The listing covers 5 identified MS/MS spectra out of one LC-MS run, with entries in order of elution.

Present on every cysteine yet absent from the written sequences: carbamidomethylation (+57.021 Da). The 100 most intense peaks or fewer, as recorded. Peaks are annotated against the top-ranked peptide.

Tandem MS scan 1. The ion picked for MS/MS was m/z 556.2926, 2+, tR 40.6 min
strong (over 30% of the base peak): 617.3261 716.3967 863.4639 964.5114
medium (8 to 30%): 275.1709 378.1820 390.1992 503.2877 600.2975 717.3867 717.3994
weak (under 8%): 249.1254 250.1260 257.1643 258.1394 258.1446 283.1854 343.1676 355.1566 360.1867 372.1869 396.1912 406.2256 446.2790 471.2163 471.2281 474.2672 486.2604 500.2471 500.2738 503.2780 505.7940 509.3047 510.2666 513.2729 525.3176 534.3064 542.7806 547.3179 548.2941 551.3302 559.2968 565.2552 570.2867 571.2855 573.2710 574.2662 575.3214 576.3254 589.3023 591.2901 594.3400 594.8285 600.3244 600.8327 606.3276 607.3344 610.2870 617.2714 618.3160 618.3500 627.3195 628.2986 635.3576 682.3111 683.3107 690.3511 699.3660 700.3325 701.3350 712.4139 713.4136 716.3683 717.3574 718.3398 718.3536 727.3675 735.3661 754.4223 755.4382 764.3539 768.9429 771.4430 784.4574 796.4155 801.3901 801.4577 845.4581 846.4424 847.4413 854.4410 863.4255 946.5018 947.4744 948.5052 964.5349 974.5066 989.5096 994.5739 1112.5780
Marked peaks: b2+ = 249.1254, y2-NH3+ = 258.1446, y2+ = 275.1709, y3-H2O+ = 372.1869, b3-H2O+ = 378.1820, y3+ = 390.1992, b3+ = 396.1912, y4-NH3+ = 486.2604, y4+ = 503.2780, b5-H2O+ = 591.2901, y5-NH3+ = 600.2975, y5+ = 617.3261, y6-NH3+ = 699.3660, y6+ = 716.3967, y6+ isotope = 717.3994, y7-H2O+ = 845.4581, y7-NH3+ = 846.4424, y7-NH3+ isotope = 847.4413, y7+ = 863.4639, y8-H2O+ = 946.5018, b8-H2O+ = 947.4744, y8+ = 964.5114
Proposed sequence: FTFVNLDQK (99%)
Modifications: none
Measured neutral mass: 1110.571 Da
Order not shown by the fragments: Q8-K9

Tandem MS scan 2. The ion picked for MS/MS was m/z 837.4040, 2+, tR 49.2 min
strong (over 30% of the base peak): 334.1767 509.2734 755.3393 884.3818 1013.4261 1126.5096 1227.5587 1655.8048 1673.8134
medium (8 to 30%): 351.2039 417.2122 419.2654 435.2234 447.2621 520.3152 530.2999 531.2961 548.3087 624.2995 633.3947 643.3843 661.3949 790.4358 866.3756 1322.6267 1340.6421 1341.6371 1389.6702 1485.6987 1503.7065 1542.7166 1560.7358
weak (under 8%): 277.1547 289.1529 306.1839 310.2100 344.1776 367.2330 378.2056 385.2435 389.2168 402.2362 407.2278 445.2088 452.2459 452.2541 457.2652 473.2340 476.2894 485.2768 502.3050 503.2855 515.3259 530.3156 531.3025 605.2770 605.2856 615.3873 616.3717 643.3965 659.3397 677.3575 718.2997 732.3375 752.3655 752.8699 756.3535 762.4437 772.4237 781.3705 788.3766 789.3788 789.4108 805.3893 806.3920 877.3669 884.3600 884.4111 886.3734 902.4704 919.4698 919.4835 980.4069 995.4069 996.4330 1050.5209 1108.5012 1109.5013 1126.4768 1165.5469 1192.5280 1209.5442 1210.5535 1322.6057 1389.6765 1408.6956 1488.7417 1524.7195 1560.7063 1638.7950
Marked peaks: internal YL = 277.1547, a3+ = 306.1839, b3+ = 334.1767, y3+ = 351.2039, internal YLT = 378.2056, a4+ = 419.2654, y4-NH3+ = 435.2234, b4+ = 447.2621, y4+ = 452.2541, internal LTLE = 457.2652, y5+ = 509.2734, a5+ = 520.3152, b5-H2O+ = 530.2999, b5-H2O+ isotope = 531.3025, b5+ = 548.3087, y11-H2O++ = 605.2770, y6+ = 624.2995, a6+ = 633.3947, b6-H2O+ = 643.3843, b6+ = 661.3949, y7+ = 755.3393, a7+ = 762.4437, b7-H2O+ = 772.4237, b7+ = 790.4358, y8-H2O+ = 866.3756, y8+ = 884.3818, b8+ = 919.4835, y9-H2O+ = 995.4069, y9+ = 1013.4261, b9+ = 1050.5209, y10-H2O+ = 1108.5012, y10-H2O+ isotope = 1109.5013, y10+ = 1126.5096, b10+ = 1165.5469, y11-H2O+ = 1209.5442, y11+ = 1227.5587, y12-H2O+ = 1322.6267, y12+ = 1340.6421, y12+ isotope = 1341.6371, y13-H2O+ = 1485.6987, y13+ = 1503.7065, y14-H2O+ = 1542.7166, y14+ = 1560.7358, precursor+ = 1673.8134
Proposed sequence: IGYLTLEEMDGTFGK (99%)
Modifications: none
Measured neutral mass: 1672.793 Da
Order not shown by the fragments: F13-K15

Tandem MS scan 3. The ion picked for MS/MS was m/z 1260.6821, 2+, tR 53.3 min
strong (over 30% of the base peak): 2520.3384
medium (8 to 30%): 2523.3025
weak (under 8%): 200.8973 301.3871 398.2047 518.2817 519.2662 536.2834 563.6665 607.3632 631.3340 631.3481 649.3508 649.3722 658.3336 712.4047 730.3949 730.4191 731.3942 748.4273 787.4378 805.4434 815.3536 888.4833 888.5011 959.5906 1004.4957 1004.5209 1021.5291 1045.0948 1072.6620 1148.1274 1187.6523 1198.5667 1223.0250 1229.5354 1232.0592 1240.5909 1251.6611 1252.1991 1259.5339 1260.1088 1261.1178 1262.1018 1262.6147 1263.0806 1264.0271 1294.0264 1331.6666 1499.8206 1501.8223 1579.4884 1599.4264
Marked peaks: y4+ = 518.2817, b6-H2O+ = 631.3481, b6+ = 649.3508, b7-H2O+ = 730.4191, b7+ = 748.4273, b8-H2O+ = 787.4378, b8+ = 805.4434, b9-H2O+ = 888.4833, y8+ = 959.5906, b10+ = 1021.5291, y9+ = 1072.6620, precursor-H2O++ = 1251.6611, y13+ = 1499.8206, precursor+ = 2520.3384
Proposed sequence: SYIATLVGTDPNTDISLLKIEEK (90%)
Modifications: none
Measured neutral mass: 2519.350 Da
Order not shown by the fragments: S1-L6, T9-D10, P11-D14, S16-K19, I20-K23

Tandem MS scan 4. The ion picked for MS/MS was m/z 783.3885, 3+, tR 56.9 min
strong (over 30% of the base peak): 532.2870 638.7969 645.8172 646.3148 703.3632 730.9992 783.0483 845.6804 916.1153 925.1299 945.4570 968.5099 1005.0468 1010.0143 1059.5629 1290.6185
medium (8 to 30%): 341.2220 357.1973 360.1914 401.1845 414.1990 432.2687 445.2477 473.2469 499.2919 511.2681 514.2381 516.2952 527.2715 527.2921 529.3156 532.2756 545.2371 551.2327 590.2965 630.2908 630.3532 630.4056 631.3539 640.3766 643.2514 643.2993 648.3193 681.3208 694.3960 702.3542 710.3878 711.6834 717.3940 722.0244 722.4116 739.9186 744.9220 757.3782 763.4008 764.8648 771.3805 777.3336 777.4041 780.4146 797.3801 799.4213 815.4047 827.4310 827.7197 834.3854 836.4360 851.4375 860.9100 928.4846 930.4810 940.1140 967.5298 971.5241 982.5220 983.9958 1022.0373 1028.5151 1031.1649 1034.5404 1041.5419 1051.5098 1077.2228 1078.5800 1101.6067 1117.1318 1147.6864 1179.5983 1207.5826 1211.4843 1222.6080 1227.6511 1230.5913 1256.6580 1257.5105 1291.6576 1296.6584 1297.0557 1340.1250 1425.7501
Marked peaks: b4-H2O+ = 401.1845, y5+ = 529.3156, b5+ = 532.2756, y6+ = 630.3532, y6+ isotope = 631.3539, y11++ = 645.8172, y11++ isotope = 646.3148, y12++ = 702.3542, y7+ = 777.4041, b9+ = 945.4570, y18++ = 1022.0373, y9-CH4SO+ = 1028.5151, b10-NH3+ = 1041.5419, b12+ = 1256.6580, y11+ = 1290.6185
Proposed sequence: MSSILANDLIPTWEM[+15.9949]TPSVAR (90%)
Modifications: oxidation on M15
Measured neutral mass: 2347.144 Da
Order not shown by the fragments: M1-S3, A6-L9, P11-T12, W13-E14, P17-R21

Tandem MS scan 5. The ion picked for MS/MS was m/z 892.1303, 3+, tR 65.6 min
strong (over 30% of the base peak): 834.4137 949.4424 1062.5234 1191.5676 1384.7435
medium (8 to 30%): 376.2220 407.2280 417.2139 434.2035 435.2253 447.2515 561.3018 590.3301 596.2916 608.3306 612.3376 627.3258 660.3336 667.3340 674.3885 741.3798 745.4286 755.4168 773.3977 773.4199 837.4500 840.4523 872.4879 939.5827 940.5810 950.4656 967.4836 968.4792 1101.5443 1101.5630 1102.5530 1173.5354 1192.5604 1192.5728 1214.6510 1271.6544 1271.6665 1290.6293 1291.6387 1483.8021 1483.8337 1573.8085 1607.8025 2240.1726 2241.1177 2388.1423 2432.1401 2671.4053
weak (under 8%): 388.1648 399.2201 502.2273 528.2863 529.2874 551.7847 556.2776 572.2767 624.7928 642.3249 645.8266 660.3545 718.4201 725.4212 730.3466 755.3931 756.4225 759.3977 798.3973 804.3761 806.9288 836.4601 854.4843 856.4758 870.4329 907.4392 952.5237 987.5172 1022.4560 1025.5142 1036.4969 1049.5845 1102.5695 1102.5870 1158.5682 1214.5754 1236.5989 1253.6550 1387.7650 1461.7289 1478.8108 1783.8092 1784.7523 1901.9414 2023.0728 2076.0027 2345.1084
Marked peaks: y4+ = 376.2220, internal CLN = 388.1648, a4+ = 407.2280, b4-H2O+ = 417.2139, b4+ = 435.2253, y5+ = 447.2515, y6+ = 561.3018, y11++ = 596.2916, b6-H2O+ = 642.3249, y12++ = 645.8266, b6+ = 660.3336, y7+ = 674.3885, a7+ = 745.4286, b7-H2O+ = 755.4168, b7-H2O+ isotope = 756.4225, b7+ = 773.4199, y8+ = 834.4137, b8-H2O+ = 854.4843, b8+ = 872.4879, y9+ = 949.4424, b9+ = 987.5172, y10+ = 1062.5234, b10+ = 1101.5630, b10+ isotope = 1102.5695, y11-H2O+ = 1173.5354, y11+ = 1191.5676, y11+ isotope = 1192.5728, b11+ = 1214.6510, b12-H2O+ = 1253.6550, b12+ = 1271.6665, y12+ = 1290.6293, y12+ isotope = 1291.6387, b13+ = 1384.7435, b14+ = 1483.8021, y15+ = 1573.8085, y18+ = 1901.9414, y21+ = 2240.1726
Proposed sequence: LSSFPQIVDNIGLVELDCLNATGAK (99%)
Modifications: only the fixed ones
Measured neutral mass: 2673.369 Da
Order not shown by the fragments: L1-F4, P5-Q6, T22-K25

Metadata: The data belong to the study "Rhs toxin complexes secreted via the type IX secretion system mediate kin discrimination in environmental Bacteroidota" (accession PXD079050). The material is from Chryseobacterium nematophagum. Overnight culture supernatants were filtered and proteins precipitated with TCA, then digested with trypsin by FASP. Peptides were run by nanoLC on a C18 Aurora column coupled to a timsTOF HT in DDA-PASEF mode. Sample details: material: culture supernatant (secreted proteins); genotype: wild type; time: overnight culture; extract: TCA precipitation. The proteins underwent trypsin digestion. The mass spectrometer was timsTOF HT.